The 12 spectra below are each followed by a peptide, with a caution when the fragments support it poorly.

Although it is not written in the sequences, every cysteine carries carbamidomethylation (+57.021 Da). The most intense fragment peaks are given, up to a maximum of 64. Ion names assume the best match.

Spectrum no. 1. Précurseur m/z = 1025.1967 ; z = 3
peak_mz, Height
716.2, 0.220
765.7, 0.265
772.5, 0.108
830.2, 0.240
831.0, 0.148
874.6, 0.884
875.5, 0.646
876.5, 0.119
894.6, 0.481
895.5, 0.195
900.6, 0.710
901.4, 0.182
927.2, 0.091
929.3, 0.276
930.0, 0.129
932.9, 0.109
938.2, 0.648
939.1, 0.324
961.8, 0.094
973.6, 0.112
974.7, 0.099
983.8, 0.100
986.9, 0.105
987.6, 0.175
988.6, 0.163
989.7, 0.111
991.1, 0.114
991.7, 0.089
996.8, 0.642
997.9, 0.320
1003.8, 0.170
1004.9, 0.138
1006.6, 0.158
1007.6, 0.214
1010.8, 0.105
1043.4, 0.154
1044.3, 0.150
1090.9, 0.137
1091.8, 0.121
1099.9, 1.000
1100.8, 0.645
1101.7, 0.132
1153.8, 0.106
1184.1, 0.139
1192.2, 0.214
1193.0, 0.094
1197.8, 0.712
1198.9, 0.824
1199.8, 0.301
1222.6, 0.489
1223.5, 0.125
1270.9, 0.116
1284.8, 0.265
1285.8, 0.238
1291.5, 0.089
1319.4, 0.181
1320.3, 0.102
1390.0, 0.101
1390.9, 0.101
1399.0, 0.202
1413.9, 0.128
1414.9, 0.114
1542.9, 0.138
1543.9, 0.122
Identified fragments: y8 874.6; y9 +L 987.6; y11 +PL 1197.8; y12 +S 1284.8; y13 +E 1413.9; y14 +E 1542.9; y25^2 1319.4; y27^3 +SA 932.9; b14^2 716.2; b15^2 +V 765.7; b16^2 +E 830.2; b17^2 +E 894.6; b18^2 +S 938.2; b20^2 +PL 1043.4; b21^2 +L 1099.9; b19^2 or y28^3 986.9; y12 isotope 1285.8; y13 isotope 1414.9; y14 isotope 1543.9
Likeliest peptide: LYSAGGKPVFSHGEVEESPLLPTGPEVFK isolated at M+2 (good)
Calculated monoisotopic mass: 3070.5652 Da

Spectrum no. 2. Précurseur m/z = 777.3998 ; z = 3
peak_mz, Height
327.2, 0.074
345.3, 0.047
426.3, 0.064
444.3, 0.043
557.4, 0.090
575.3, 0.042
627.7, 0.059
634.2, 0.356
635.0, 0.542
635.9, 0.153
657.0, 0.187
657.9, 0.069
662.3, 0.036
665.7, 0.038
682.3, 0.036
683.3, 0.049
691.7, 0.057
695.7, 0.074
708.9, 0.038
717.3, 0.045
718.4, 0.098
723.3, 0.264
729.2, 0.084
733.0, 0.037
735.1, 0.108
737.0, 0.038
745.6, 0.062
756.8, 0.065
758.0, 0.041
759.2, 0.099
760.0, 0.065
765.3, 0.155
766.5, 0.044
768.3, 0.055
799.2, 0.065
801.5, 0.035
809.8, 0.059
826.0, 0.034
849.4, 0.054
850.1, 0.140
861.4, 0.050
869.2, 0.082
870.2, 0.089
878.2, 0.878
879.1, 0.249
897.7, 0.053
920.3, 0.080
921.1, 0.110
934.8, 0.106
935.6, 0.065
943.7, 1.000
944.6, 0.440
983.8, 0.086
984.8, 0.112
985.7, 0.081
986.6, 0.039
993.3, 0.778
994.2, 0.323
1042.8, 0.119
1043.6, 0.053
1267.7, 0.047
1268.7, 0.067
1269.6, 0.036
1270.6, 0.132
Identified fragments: y7 801.5; y13^2 735.1; y15^2 +TQ 849.4; y16^2 +G 878.2; y17^2 +M 943.7; y18^2 +V 993.3; y19^2 +V 1042.8; y20^3 +T 729.2; b4 345.3; b6 +VM 575.3; b9 +GTQ 861.4; b15^2 765.3; y16-H2O^2 869.2; b4-H2O 327.2; b5-H2O 426.3; b6-H2O 557.4; b18^2 or y17-H2O^2 934.8
Likeliest peptide: SGTVVMGTQSQSVHEQLVDKAK isolated at M+1 (firm)
Calculated monoisotopic mass: 2328.1744 Da

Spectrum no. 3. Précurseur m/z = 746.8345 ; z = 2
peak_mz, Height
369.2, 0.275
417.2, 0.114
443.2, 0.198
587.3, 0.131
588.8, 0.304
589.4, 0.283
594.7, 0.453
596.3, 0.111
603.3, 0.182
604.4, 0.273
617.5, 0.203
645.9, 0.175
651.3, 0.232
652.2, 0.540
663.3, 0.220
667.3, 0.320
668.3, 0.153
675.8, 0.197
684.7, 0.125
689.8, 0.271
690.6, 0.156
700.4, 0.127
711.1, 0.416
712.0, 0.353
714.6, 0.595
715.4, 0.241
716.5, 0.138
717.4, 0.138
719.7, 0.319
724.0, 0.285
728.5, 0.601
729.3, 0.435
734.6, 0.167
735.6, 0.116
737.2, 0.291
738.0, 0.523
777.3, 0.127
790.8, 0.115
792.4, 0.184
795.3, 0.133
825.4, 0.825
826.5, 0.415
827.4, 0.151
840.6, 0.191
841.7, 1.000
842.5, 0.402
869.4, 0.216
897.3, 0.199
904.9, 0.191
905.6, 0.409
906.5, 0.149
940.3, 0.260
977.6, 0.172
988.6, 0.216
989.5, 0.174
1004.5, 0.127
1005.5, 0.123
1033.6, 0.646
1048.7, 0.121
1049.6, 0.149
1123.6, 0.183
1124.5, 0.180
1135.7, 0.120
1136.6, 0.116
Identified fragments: y3 +PPR 369.2; y6 +PMM 728.5; y7 +P 825.4; y8 +Y 988.6; y9 +M[Oxidation] 1135.7; y12^2 +PGM 711.1; b6 667.3; b10 1123.6; prec-H2O^2 737.2; b6 isotope 668.3; y7 isotope 826.5; y8 isotope 989.5
Likeliest peptide: APGMM[Oxidation]YPPMMPPR isolated at M+1 (good); or APGMMYPPM[Oxidation]MPPR isolated at M+1 (speculative); or APGMMYPPMM[Oxidation]PPR isolated at M+1 (speculative)
Calculated monoisotopic mass: 1490.6543 Da

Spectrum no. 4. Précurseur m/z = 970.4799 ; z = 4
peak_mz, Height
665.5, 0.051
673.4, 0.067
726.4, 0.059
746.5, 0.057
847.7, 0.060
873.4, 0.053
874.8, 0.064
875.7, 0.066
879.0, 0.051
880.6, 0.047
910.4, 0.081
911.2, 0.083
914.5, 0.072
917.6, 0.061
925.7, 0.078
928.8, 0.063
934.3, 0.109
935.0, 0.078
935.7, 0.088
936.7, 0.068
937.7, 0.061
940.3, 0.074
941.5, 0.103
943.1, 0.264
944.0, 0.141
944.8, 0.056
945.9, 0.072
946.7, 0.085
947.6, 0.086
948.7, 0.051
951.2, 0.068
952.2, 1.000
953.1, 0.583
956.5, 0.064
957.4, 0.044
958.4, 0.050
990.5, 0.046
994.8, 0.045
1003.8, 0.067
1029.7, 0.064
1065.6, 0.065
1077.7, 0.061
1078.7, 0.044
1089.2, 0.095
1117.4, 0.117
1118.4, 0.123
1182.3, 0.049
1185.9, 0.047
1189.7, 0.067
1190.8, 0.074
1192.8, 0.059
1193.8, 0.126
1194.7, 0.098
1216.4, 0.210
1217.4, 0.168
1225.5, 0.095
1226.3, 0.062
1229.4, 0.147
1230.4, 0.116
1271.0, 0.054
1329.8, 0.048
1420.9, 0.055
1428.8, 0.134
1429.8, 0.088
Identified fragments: y6 673.4; y9 +GAL 914.5; y10 +Y 1077.7; y13 +PFV 1420.9; y22^2 1117.4; y24^2 +SE 1225.5; b8 726.4; b13 1329.8; b14 +V 1428.8; b24^2 1193.8; b25^2 +A 1229.4; y10 isotope 1078.7; b14 isotope 1429.8
Likeliest peptide: AAAEQLAACAMQLVSEGGLDAAQEAPFVYGALEQLAGR isolated at M+2 (good)
Calculated monoisotopic mass: 3875.8822 Da

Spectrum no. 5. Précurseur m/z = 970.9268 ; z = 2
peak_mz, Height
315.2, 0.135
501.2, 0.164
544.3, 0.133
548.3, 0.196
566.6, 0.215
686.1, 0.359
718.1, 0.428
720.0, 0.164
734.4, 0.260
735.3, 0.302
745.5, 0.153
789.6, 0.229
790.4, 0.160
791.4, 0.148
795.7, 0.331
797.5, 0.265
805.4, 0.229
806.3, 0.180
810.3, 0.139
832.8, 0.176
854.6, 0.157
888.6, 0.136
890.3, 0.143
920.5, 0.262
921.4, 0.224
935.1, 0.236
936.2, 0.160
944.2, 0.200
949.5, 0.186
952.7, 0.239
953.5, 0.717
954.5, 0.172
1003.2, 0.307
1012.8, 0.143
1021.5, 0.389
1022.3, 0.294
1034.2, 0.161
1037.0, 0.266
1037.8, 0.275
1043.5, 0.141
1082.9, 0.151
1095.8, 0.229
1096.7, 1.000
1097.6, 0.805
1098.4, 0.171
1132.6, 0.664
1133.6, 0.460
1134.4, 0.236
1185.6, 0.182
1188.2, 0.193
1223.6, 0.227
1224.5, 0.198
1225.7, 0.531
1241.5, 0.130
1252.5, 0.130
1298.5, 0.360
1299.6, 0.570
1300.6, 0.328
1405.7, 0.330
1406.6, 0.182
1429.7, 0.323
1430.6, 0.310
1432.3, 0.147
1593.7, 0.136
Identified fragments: y6 548.3; y8 +GE 734.4; y9 +A 805.4; y10 +D 920.5; y11 +T 1021.5; y13 +GY 1241.5; y14 +G 1298.5; y15 +M 1429.7; y13-H2O 1223.6; y11 isotope 1022.3; y15 isotope 1430.6
Likeliest peptide: YLAYMGGYTDAGEATGSGR isolated at M+1 (good)
Calculated monoisotopic mass: 1938.8418 Da

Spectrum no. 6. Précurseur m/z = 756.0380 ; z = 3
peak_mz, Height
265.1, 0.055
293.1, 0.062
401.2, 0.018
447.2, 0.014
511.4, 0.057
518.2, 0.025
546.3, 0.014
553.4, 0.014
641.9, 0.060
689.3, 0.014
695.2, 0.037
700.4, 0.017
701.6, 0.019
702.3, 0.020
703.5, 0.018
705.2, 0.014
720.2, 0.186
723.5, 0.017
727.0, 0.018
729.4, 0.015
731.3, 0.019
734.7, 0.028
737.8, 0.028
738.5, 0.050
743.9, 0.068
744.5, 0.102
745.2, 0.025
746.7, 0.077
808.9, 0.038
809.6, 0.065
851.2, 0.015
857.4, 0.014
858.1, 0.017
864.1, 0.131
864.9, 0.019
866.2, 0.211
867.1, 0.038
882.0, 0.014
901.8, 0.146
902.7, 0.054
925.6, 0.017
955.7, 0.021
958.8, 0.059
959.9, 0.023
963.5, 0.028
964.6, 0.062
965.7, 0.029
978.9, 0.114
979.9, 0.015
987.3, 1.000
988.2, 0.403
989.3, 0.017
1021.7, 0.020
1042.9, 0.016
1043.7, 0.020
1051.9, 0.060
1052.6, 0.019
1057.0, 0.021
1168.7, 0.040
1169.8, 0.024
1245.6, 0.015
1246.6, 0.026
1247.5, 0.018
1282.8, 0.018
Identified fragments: y11^2 695.2; y13^2 +VE 808.9; y14^2 +N 866.2; y15^2 +A 901.8; y16^2 +N 958.8; y17^2 +G 987.3; b2 +YE 293.1; b11^2 641.9; y17-NH3^2 978.9; b5-NH3 518.2; a2 265.1; a7 720.2
Likeliest peptide: YEGNANVELYEGLLM[Oxidation]LQHR isolated at M+1 (good)
Calculated monoisotopic mass: 2264.0896 Da

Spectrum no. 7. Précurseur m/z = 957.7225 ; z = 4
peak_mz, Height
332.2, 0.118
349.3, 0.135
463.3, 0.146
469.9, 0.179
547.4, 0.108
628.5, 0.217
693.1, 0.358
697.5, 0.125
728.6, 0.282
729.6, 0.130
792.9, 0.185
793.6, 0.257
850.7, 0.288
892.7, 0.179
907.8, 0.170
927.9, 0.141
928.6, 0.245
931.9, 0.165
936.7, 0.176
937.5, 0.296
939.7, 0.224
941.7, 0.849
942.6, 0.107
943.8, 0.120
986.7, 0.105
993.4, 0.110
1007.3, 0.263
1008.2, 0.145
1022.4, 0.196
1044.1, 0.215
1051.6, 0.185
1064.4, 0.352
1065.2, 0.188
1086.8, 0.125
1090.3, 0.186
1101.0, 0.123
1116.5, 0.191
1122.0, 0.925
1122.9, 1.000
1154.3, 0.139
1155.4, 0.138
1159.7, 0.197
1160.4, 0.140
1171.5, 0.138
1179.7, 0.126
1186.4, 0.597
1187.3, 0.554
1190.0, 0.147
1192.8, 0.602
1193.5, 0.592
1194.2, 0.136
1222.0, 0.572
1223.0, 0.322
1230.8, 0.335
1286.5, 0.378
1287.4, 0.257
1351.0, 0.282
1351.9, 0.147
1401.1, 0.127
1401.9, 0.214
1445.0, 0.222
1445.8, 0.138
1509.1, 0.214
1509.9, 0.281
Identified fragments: y5 547.4; y8 +FLE 936.7; y9 +D 1051.6; y10 +K 1179.7; y16^2 892.7; y17^2 +A 927.9; y19^2 +SA 1007.3; y20^2 +N[Deamidated] 1064.4; y21^2 +D 1122.0; y22^2 +E 1186.4; y23^2 +A 1222.0; y24^2 +E 1286.5; y25^2 +E 1351.0; y26^2 +T 1401.9; y27^2 +S 1445.0; y29^2 +GA 1509.1; y35^3 1230.8; b4 463.3; b6 +PH 697.5; b6^2 349.3; b9^2 +LGA 469.9; b12^2 +STE 628.5; b13^2 +E 693.1; b14^2 +A 728.6; b15^2 +E 792.9; b20^2 1022.4; b3-H2O 332.2; b16^2 or b25^3 850.7
Likeliest peptide: HLVIPHLGASTEEAEDN[Deamidated]SAAM[Oxidation]AADTVKDFLETGTIR isolated at M+1 (tentative); or HLVIPHLGASTEEAEDNSAAM[Oxidation]AADTVKDFLETGTIR isolated at M+2 (speculative)

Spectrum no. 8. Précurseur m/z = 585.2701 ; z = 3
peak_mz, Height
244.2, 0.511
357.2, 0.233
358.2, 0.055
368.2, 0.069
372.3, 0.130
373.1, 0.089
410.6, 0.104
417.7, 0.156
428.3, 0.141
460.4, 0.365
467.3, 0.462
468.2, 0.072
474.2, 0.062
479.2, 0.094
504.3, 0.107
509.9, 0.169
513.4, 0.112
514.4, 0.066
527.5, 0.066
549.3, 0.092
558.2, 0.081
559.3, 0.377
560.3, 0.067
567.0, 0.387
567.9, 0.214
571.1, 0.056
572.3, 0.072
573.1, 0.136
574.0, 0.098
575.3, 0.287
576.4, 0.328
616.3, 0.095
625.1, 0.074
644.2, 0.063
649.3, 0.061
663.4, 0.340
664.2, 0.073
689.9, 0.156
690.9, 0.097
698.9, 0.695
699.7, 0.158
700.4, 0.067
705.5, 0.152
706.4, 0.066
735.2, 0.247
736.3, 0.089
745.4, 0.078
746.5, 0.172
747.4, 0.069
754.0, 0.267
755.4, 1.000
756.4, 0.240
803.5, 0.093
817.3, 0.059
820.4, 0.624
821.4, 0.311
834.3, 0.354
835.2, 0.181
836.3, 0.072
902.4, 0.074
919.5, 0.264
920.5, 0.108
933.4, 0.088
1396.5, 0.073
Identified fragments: y2 +PK 244.2; y3 +L 357.2; y4 +A 428.3; y6 +NY 705.5; y7 +D 820.4; y7^2 410.6; y8 +V 919.5; y8^2 460.4; y9^2 +V 509.9; y13^2 754.0; b4 504.3; b5 +A 575.3; b6 +C 735.2; b6^2 368.2; b7 +V 834.3; b7^2 417.7; b8 +V 933.4; b8^2 467.3; b11^2 +DNY 663.4; b12 +A 1396.5; b12^2 698.9; b13^2 +L 755.4; y8-NH3 902.4; y11-H2O^2 616.3; b5-NH3 558.2; b7-NH3 817.3; b13-H2O^2 746.5; y12^2 or b12-H2O^2 689.9; y6 isotope 706.4; b6 isotope 736.3; y7 isotope 821.4; b7 isotope 835.2; y8 isotope 920.5
Likeliest peptide: DMQEACVVDNYALPK isolated at M+1 (firm)
Calculated monoisotopic mass: 1751.7859 Da

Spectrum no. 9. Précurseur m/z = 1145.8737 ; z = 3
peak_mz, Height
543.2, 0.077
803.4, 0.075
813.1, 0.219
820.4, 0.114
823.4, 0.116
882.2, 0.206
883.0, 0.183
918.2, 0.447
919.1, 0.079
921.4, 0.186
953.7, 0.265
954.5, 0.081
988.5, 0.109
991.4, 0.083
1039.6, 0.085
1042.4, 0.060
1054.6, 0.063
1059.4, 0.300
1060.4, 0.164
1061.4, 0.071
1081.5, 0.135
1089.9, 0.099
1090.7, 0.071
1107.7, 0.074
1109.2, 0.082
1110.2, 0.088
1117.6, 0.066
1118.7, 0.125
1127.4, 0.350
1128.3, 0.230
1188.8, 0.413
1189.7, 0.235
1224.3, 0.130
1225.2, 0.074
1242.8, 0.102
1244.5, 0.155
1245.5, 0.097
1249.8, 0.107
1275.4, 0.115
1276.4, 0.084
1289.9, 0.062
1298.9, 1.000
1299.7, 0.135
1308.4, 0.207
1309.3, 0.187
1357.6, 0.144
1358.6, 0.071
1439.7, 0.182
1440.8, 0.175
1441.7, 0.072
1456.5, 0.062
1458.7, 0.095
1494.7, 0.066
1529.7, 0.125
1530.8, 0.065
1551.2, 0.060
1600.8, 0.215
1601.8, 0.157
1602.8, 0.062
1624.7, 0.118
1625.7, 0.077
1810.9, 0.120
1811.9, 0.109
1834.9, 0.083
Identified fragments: y8 921.4; y9 +C 1081.5; y10 +Y 1244.5; y11 +L 1357.6; y14 +PAV 1624.7; y14^2 813.1; y16 +PL 1834.9; y16^2 918.2; y17^2 +A 953.7; y21^2 1089.9; y23^2 +PT 1188.8; y24^2 +A 1224.3; b10 988.5; b11 +A 1059.4; b17 1529.7; b18 +A 1600.8; b20 +PL 1810.9; b23^2 +PAV 1039.6; y12-NH3 1439.7; b11-NH3 1042.4; y7 or b8 820.4; b27-H2O^2 or y26-H2O^2 1298.9; y26^2 or b27^2 1308.4; b11 isotope 1060.4; y10 isotope 1245.5; y11 isotope 1358.6; y12-NH3 isotope 1440.8; b18 isotope 1601.8; y14 isotope 1625.7; b20 isotope 1811.9
Likeliest peptide: EGVAYGNEPAAPTGGSAAPLPAVLYCTEDGALCR isolated at M+1 (good)
Calculated monoisotopic mass: 3433.5919 Da

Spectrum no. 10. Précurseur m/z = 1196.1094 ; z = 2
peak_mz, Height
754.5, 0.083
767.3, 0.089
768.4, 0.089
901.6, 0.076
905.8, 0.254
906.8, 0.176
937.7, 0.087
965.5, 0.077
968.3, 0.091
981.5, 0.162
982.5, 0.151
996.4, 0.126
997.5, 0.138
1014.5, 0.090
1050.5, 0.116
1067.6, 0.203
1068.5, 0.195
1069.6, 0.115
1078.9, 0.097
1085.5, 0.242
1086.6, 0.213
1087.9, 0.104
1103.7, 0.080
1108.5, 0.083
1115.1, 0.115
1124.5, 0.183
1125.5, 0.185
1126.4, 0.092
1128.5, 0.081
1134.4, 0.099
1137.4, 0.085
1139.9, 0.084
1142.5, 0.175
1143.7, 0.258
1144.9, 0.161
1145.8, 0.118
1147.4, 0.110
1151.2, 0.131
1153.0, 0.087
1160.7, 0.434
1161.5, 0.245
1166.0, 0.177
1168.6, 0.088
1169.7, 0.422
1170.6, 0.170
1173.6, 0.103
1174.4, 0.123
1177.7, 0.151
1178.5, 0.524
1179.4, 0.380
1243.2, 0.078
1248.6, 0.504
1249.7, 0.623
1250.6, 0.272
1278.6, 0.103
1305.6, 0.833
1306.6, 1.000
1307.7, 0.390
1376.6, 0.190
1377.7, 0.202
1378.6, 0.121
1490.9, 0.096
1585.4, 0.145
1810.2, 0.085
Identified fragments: y7 767.3; y9 +DV 981.5; y12 +PAV 1248.6; y13 +G 1305.6; y14 +A 1376.6; b8 901.6; b9 +L 1014.5; b10 +A 1085.5; b11 +G 1142.5; b9-H2O 996.4; b11-H2O 1124.5; y14 isotope 1377.7
Likeliest peptide: ETTVVLEELAGPAVDVAYDVSGR isolated at M+1 (good)
Calculated monoisotopic mass: 2389.2013 Da

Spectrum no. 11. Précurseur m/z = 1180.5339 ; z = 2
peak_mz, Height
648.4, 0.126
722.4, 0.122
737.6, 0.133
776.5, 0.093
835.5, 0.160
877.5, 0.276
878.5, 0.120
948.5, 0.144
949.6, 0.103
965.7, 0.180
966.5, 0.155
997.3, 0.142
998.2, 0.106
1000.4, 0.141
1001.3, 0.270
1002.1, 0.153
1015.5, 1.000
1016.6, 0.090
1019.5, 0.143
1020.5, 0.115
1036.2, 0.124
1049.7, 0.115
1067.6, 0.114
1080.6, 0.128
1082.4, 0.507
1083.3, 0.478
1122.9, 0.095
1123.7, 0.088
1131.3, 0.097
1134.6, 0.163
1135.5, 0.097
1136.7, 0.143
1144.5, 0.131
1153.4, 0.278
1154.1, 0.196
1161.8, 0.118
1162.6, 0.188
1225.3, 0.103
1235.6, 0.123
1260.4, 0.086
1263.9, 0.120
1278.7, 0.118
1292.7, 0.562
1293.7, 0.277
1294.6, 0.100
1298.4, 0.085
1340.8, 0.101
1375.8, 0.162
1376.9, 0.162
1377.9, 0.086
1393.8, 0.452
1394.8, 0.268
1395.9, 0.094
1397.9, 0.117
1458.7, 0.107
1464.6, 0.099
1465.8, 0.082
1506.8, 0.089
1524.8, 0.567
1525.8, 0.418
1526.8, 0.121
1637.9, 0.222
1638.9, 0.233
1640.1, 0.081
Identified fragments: y6 648.4; y7 +Q 776.5; y8 +T 877.5; y10 +AA 1019.5; y11 +D 1134.6; y12 +T 1235.6; y13 +G 1292.7; y14 +T 1393.8; y15 +M 1524.8; y16 +I 1637.9; b7 722.4; b8 +I 835.5; b9 +M 966.5; b10 +T 1067.6; y15-H2O 1506.8; b15-H2O 1464.6; b9-H2O or y9 948.5; y8 isotope 878.5; y10 isotope 1020.5; y11 isotope 1135.5; y13 isotope 1293.7; y14 isotope 1394.8; b15-H2O isotope 1465.8; y15 isotope 1525.8; y16 isotope 1638.9
Likeliest peptide: AMAEDGFIMTGTDAATQTETAAR isolated at M+1 (firm)
Calculated monoisotopic mass: 2358.0468 Da

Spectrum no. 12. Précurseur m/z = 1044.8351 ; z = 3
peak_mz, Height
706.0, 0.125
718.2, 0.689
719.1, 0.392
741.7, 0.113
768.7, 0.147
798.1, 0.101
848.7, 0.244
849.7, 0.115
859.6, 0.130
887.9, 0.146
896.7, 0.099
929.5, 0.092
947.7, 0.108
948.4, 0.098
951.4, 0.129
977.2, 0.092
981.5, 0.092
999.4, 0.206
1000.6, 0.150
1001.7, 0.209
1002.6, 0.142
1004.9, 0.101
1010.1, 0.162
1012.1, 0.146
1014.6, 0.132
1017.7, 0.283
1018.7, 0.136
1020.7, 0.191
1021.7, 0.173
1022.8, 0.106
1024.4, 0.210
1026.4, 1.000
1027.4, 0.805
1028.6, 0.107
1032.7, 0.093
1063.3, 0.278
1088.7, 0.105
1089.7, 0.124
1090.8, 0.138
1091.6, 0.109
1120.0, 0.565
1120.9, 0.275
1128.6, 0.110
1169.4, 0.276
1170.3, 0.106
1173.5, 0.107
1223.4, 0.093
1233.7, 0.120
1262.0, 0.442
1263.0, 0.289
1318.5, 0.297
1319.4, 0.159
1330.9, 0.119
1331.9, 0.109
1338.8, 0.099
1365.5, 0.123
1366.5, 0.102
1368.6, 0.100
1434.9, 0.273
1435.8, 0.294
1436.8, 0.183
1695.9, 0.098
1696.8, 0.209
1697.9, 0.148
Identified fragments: y12 1434.9; y12^2 718.2; y18^2 1010.1; b9 951.4; b14^2 741.7; b15^2 +L 798.1; b16 +T 1695.9; b16^2 848.7
Likeliest peptide: AIGCSMFALCNNAALTPPIFSALCSTWR isolated at M+3 (speculative)

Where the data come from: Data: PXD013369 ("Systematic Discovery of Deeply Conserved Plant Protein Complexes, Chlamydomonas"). The analysed material came from Chlamydomonas reinhardtii. Digestion protease: trypsin. Low-resolution MS/MS; allow 0.5 m/z on fragment masses.